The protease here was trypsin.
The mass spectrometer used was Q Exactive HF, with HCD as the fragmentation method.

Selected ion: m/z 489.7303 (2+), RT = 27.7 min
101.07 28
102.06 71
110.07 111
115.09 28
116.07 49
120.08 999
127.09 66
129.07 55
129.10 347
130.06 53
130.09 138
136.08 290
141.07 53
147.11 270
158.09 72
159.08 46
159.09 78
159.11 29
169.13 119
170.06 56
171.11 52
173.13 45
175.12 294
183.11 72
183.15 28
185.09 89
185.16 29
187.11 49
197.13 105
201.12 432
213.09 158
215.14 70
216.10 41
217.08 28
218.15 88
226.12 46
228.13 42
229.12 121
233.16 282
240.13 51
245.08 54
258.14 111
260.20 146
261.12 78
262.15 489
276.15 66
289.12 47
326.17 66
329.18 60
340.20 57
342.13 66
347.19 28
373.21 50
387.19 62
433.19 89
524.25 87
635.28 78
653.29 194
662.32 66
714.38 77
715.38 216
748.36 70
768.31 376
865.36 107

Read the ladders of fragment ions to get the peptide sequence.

The precursor appears at m/z 489.7303 with charge 2+; its neutral mass is 977.446 Da.

Beginning at water plus a proton (19.018), read the y ions from the C-terminus:
y1 175.12: +156.10 = R
y2 262.15: +87.03 = S
y4 524.25: +262.10 = a gap that may be D + F, or M + M (this step gives no order)
y5 653.29: +129.04 = E
y6 768.31: +115.02 = D
y7 865.36: +97.05 = P
Beyond the last y ion, up to the whole peptide (MH+): 113.09 = L/I

From these steps alone: LPDE<262.10>SR. I and L are not distinguished.

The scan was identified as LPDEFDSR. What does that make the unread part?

The gap of 262.10 is FD, calculated 262.095.
Total: 977.445 Da calculated, 977.446 Da from the precursor.

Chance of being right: 0.99
Fragment ions:
imm E	102.06
imm F	120.08
y(1)-NH3	158.09
y(1)	175.12
a(2)	183.15
y(2)	262.15
b(3)	326.17
int(PDE)	342.13
y(7)++	433.19
y(4)	524.25
y(5)-H2O	635.28
y(5)	653.29
y(6)	768.31
y(7)	865.36